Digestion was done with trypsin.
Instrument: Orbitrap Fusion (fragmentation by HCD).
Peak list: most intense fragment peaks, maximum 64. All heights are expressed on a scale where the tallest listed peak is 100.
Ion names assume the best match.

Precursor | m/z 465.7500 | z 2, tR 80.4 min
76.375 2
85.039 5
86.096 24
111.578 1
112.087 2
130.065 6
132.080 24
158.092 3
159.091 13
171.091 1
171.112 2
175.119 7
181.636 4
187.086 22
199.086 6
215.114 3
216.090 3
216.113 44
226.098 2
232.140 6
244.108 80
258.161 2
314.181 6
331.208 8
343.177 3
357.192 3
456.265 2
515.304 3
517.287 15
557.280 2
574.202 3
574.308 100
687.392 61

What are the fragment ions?
y5+ 574.308, b2+ 244.108, y6+ 687.392, a2+ 216.113, L/I immonium 86.096, y4+ 517.287, W immonium 159.091, y3+ 331.208, y1+ 175.119, y2+ 232.140, y3-NH3+ 314.181, b3+ 357.192, y2-NH3+ 215.114, int GWV 343.177, y1-NH3+ 158.092, int IG 171.112, b2-H2O+ 226.098, R-NH3 immonium 112.087, y5-NH3+ 557.280

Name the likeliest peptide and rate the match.
GWIGWVGR
Confidence: confident

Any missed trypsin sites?
The peptide contains none.

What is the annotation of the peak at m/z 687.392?
m/z 687.392: y6+, the last 6 residues (IGWVGR), charge 1+.

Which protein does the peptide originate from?
Photosystem I reaction center subunit III, chloroplastic (PSAF, Q9SHE8), residues 162 to 169; it is shared, with other genes numbering 1.